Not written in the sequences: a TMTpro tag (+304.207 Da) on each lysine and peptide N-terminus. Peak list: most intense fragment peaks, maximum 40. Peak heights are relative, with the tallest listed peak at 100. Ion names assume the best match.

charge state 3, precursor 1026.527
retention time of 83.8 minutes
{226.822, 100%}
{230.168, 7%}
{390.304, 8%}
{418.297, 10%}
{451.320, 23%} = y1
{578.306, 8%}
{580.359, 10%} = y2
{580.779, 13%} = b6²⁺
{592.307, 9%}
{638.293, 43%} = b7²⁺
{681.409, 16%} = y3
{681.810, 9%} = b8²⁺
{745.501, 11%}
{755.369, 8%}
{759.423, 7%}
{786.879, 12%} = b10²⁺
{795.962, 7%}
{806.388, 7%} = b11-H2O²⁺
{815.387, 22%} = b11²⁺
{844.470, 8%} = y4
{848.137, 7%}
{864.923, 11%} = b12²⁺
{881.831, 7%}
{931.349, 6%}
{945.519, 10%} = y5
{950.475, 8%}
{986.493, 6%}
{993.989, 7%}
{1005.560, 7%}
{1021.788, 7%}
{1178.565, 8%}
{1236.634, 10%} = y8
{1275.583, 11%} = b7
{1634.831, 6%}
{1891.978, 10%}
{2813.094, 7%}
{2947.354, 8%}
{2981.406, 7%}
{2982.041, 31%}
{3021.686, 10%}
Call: YRYEEDN[Deamidated]SPLGVIGSFTYTEK - 99%
Mods: deamidation on N7 | Formula: C127[13C]14H211N27[15N]4O45 | Calculated mass: 3076.5526 Da | Cleavages seen: 12 of 20 | Precursor neutral mass: 3076.559 Da | Residues the ladder does not order: Y1-D6, P9-L10, G14-F16

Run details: The proteins underwent trypsin digestion. Source instrument: Orbitrap Fusion Lumos.